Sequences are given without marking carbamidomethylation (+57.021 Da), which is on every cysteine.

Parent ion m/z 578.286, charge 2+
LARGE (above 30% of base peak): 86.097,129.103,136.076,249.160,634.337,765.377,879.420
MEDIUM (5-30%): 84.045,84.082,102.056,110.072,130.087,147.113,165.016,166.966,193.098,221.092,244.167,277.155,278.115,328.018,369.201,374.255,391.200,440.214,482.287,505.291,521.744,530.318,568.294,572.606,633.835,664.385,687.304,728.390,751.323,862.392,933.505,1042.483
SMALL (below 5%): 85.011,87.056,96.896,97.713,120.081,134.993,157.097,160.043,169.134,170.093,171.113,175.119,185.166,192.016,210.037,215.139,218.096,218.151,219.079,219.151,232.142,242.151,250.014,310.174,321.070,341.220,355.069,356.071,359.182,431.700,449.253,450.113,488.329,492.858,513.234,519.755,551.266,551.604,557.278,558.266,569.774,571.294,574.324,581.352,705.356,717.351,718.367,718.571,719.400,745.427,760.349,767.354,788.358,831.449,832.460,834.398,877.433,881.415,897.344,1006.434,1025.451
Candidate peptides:
1) IYNMEMARK (confidence 0.99)
Mods: none; Molecular formula: C49H82N14O14S2; Theoretical neutral mass: 1154.5576 Da; Bonds covered: 7 of 8; From protein: Small ribosomal subunit protein bS21m (Mrps21, P58059); Neutral mass: 1154.557 Da; Residues the ladder does not order: A7-R8
Fragment assignments:
- 147.11: y1
- 374.26: y3
- 505.29: y4
- 634.34: y5
- 765.38: y6
- 879.42: y7
- 440.21: y7(2+)
- 1042.48: y8
- 521.74: y8(2+)
- 277.16: b2
- 391.20: b3
- 129.10: y1-18
- 130.09: y1-17
- 862.39: y7-17
- 431.70: y7-17(2+)
- 1025.45: y8-17
- 513.23: y8-17(2+)
- 249.16: a2
- 569.77: parent-17(2+)
- 278.12: int(YN)
- 84.05: E-18 immonium
- 84.08: K-17 immonium
- 86.10: L/I immonium
- 87.06: N immonium
- 102.06: E immonium
- 136.08: Y immonium

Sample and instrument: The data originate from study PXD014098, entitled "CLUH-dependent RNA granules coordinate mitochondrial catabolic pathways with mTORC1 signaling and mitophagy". The material is from Mus musculus. Conditions of this sample: material: primary hepatocytes; genotype: liver-specific Cluh knockout. Protein cleavage by trypsin. Fragment spectra were generated by HCD and measured on Q Exactive.